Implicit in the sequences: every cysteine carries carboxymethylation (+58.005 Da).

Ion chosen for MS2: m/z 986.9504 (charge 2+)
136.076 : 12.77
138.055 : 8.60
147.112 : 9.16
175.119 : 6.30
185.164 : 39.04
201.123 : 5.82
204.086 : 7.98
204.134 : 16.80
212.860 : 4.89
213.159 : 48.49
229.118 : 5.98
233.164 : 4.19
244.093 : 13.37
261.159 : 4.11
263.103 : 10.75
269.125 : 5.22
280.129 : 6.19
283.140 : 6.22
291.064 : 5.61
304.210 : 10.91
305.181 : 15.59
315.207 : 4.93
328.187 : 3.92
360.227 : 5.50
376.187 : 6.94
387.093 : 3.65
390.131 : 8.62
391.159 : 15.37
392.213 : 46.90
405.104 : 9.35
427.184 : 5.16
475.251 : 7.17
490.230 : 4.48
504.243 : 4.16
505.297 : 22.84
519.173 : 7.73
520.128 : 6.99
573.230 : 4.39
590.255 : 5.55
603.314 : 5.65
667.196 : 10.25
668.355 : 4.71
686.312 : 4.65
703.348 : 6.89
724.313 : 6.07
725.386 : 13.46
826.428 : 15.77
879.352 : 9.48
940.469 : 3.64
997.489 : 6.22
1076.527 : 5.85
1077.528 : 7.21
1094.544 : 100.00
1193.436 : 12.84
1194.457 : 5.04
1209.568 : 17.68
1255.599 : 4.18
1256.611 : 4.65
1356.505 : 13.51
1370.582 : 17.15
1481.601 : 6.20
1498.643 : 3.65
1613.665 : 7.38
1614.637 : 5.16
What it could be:
- VLFDQCDPGNTGYISTGK - 99%
Mods: only the fixed ones
Chemical formula: C85H129N21O31S
Monoisotopic mass: 1971.8884 Da
Intensity explained: 73%
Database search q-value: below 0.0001
Source protein: rhomboid protease (RHBDL3, A0A2R8MDZ0)
Location: 41-58
Protein's organism: Callithrix jacchus
Observed mass: 1971.886 Da
Annotation:
y1+: 147.112
y2+: 204.134
y3+: 305.181
y4+: 392.213
y5+: 505.297
y6+: 668.355
y7+: 725.386
y8+: 826.428
y9+: 940.469
y10+: 997.489
y11+: 1094.544
y12+: 1209.568
y13+: 1370.582
y14+: 1498.643
y15+: 1613.665
b2+: 213.159
b3+: 360.227
b4+: 475.251
b5+: 603.314
b7+: 879.352
y11-H2O+: 1076.527
a2+: 185.164
int. IS: 201.123
int. LF-CO: 233.164
int. DQ: 244.093
int. LF: 261.159
int. FD: 263.103
int. PGN: 269.125
int. LFD: 376.187
int. FDQ: 391.159
int. DQC: 405.104
int. LFDQ: 504.243
int. PGNTGY: 590.255
imm Y: 136.076
y11-H2O+ iso1: 1077.528

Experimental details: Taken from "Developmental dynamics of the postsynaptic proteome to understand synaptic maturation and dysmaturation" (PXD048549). Species in the dataset: Callithrix jacchus and Mus musculus. The study tracks how the protein composition of the postsynaptic density changes during brain development in mice (2 to 12 weeks) and common marmosets (0 to 24 months) using label-free proteomics of purified postsynaptic density fractions. This dataset holds a single marmoset brain run, so it supports no within-dataset comparison. Recorded for this sample: health: normal; time: adult; extract: postsynaptic density fraction. Proteins were proteolysed with trypsin. The mass spectrometer used was Q Exactive HF-X, with HCD as the fragmentation method.